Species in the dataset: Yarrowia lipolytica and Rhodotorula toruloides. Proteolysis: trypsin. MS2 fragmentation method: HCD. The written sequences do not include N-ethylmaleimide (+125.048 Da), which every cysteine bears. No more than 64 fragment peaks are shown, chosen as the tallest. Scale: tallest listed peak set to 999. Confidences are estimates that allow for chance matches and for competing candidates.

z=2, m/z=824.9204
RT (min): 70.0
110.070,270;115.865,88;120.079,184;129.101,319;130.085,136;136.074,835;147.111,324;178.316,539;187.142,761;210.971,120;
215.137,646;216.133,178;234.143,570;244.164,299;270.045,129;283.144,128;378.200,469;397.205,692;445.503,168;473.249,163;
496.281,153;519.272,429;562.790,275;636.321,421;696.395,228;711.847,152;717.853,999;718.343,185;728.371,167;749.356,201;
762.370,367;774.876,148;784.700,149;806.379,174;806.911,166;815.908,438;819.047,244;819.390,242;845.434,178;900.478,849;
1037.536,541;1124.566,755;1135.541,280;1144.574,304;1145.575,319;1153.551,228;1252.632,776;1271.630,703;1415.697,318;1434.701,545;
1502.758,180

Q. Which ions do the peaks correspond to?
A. 147.111 is y1 +K | 234.143 is y2 +S | 397.205 is y3 +Y | 496.281 is y4 +V | 696.395 is y6 +SL | 900.478 is y8 +GF | 1037.536 is y9 +H | 519.272 is y9^2 | 1124.566 is y10 +S | 562.790 is y10^2 | 1271.630 is y11 +F | 636.321 is y11^2 | 1434.701 is y12 +Y | 717.853 is y12^2 | 215.137 is b2 +TL | 378.200 is b3 +Y | 749.356 is b6 +FSH | 806.379 is b7 +G | 1153.551 is b10 +FSL | 1252.632 is b11 +V | 1415.697 is b12 +Y | 129.101 is y1-H2O | 130.085 is y1-NH3 | 216.133 is y2-H2O | 1135.541 is b10-H2O | 187.142 is a2 | 815.908 is parent-H2O^2 | 110.070 is imm. H | 120.079 is imm. F | 136.074 is imm. Y

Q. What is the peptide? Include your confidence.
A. TLYFSHGFSLVYSK (very high, 99%)

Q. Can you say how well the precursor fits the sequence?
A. The computed m/z is 824.9221; the error is therefore -2.1 ppm.

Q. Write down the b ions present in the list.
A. b2, b3, b6, b7, b10, b11 and b12.

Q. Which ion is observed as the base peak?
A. m/z 717.853: y12^2, the last 12 residues (YFSHGFSLVYSK), charge 2+.

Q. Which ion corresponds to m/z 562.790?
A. That's y10^2 at m/z 562.790, in other words the last 10 residues (SHGFSLVYSK), charge 2+.